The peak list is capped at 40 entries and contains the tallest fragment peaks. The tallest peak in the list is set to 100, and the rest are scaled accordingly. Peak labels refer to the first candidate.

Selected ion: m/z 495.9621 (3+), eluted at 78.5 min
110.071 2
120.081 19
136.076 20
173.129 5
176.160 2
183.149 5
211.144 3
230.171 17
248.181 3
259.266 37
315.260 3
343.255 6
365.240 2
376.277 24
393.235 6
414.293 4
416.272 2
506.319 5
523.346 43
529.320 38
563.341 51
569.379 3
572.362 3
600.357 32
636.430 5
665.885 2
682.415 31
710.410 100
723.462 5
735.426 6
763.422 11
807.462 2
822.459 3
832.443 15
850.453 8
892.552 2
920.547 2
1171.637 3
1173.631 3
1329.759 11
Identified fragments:
y1: 376.277
y2: 523.346
y3: 636.430
y4: 723.462
b1: 343.255
b2: 414.293
b3: 529.320
b4: 600.357
b5: 763.422
b6: 850.453
y2-NH3: 506.319
b6-H2O: 832.443
a1: 315.260
a4: 572.362
a5: 735.426
a6: 822.459
Imm-F: 120.081
Imm-Y: 136.076
tag ion: 230.171
Peptide candidates:
1. (+229.16)-IADAYSIFK(+229.16) (99%)
Mass error: +0.0 ppm; Bonds covered: 8 of 8; From protein: Spore germination lipase LipC (lipC, P42969); Location: 168-176; Observed mass: 1484.864 Da; Order not fixed by the main ion series: none

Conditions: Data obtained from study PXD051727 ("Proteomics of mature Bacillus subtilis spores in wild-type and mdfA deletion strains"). Taxonomy: Bacillus subtilis PY79. Recorded for this sample: strain: PY79; material: mature spores; extract: high pH reversed-phase peptide fraction; fraction: 6. Protease used: trypsin. The experiment used Orbitrap Fusion as its mass spectrometer.